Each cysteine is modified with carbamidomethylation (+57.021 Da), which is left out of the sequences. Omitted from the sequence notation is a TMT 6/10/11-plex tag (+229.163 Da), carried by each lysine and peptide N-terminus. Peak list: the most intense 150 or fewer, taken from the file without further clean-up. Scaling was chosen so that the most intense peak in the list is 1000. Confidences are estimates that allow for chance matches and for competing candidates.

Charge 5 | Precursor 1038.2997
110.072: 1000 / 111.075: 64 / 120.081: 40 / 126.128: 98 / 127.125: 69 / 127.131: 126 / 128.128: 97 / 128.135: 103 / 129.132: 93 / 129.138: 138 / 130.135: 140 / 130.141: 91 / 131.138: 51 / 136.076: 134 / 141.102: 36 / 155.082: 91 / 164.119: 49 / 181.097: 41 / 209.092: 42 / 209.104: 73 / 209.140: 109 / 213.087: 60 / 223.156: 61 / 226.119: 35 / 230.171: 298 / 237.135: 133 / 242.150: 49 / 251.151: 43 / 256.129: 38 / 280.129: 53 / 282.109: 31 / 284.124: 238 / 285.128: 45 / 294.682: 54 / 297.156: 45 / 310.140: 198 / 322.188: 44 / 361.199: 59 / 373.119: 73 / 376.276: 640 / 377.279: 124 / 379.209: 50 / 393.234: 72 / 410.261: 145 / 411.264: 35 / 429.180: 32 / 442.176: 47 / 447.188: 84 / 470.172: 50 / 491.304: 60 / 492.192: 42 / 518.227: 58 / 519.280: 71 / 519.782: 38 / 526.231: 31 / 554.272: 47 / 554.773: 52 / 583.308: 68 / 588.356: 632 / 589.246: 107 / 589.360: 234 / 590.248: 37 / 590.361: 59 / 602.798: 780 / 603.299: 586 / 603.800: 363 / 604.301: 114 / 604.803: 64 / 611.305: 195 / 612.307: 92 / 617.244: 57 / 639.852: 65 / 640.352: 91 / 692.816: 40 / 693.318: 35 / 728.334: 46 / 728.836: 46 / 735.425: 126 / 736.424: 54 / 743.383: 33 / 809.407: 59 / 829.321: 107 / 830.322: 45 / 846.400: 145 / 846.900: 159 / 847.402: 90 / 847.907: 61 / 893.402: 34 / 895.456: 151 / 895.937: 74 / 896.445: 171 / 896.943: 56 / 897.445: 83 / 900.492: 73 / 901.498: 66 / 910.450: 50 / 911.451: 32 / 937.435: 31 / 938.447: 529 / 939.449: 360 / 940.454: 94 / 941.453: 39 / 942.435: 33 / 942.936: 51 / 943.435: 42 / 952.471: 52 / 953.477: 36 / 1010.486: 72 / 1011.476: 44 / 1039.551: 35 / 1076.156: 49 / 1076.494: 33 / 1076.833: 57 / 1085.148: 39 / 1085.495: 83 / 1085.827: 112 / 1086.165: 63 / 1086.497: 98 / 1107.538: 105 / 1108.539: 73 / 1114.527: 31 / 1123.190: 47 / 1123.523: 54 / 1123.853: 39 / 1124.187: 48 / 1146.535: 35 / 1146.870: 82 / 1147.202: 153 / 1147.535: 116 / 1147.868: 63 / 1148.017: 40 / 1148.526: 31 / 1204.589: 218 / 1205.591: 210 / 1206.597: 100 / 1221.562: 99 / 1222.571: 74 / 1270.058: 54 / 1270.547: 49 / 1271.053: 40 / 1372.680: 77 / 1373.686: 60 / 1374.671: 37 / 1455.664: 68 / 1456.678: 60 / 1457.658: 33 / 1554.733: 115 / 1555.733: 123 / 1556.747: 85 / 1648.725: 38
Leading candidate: YW[+31.9898]PTEPGEYAVHVICDDEDIRDSPFIAHIQPAPPDCFPDK (highly likely)
Chemical formula: C228[13C]8H342N54[15N]2O72S2 | Calculated monoisotopic mass: 5186.4472 Da | Mass error: +2.9 ppm | Explained intensity: 78% | Cleavages seen: 20 of 39 | Protein: Filamin-C (Flnc, Q8VHX6) | Protein positions: 631-670 | Species: Mus musculus | Neutral mass: 5186.462 Da | Order not shown by the fragments: P3-T4, P6-E8, Y9-A10, C15-A27, H28-Q30, P31-A32
Ions assigned:
immonium H	110.07
immonium H isotope	111.08
immonium F	120.08
tag reporter	126.13
tag reporter	127.13
tag reporter	127.13
tag reporter	128.13
tag reporter	128.14
tag reporter	129.13
tag reporter	129.14
tag reporter	130.14
tag reporter	130.14
tag reporter	131.14
immonium Y	136.08
PG internal	155.08
AH internal	209.10
VH-CO internal	209.14
PD internal	213.09
HI-CO internal	223.16
QP internal	226.12
intact tag	230.17
VH internal	237.14
IQ internal	242.15
HI internal	251.15
EPG internal	284.12
EPG internal isotope	285.13
y3(2+)	294.68
QPA internal	297.16
PPD internal	310.14
IAH internal	322.19
PDC internal	373.12
y1	376.28
y1 isotope	377.28
HIQ internal	379.21
b1	393.23
PGEY internal	447.19
PPDC internal	470.17
y2	491.30
PGEYA internal	518.23
y7(2+)	554.27
y7(2+) isotope	554.77
a2	583.31
y3	588.36
y3 isotope	589.36
y3 2nd isotope	590.36
y8(2+)	602.80
y8(2+) isotope	603.30
y8(2+) 2nd isotope	603.80
y8(2+) 3rd isotope	604.30
b2	611.31
b2 isotope	612.31
PPDCF internal	617.24
y4	735.43
y4 isotope	736.42
b4	809.41
b12(2+)	846.40
b12(2+) isotope	846.90
b12(2+) 2nd isotope	847.40
b12(2+) 3rd isotope	847.91
y5	895.46
b13(2+)	895.94
a5	910.45
a5 isotope	911.45
b5	938.45
b5 isotope	939.45
b5 2nd isotope	940.45
b5 3rd isotope	941.45
b14(2+)	952.47
y6	1010.49
y7	1107.54
y7 isotope	1108.54
b27(3+)	1146.54
b27(3+) isotope	1146.87
b27(3+) 2nd isotope	1147.20
b27(3+) 3rd isotope	1147.54
y8	1204.59
y8 isotope	1205.59
y8 2nd isotope	1206.60
b8	1221.56
b8 isotope	1222.57
y10	1372.68
y10 isotope	1373.69
b10	1455.66
b10 isotope	1456.68
b11	1554.73
b11 isotope	1555.73
b11 2nd isotope	1556.75

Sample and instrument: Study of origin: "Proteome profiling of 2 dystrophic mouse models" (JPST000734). Material from Mus musculus was analysed. Sample conditions: strain: C57BL/6 background; material: tibialis anterior muscle; health: mixed: healthy and Duchenne muscular dystrophy models; time: 80 weeks of age; multiplexed genotypes: wild type, mdx, mdx52 (3 mice each); fraction: IEF fraction 27. Cleavage enzyme: trypsin. The instrument in this experiment was Q Exactive; ions were fragmented by HCD.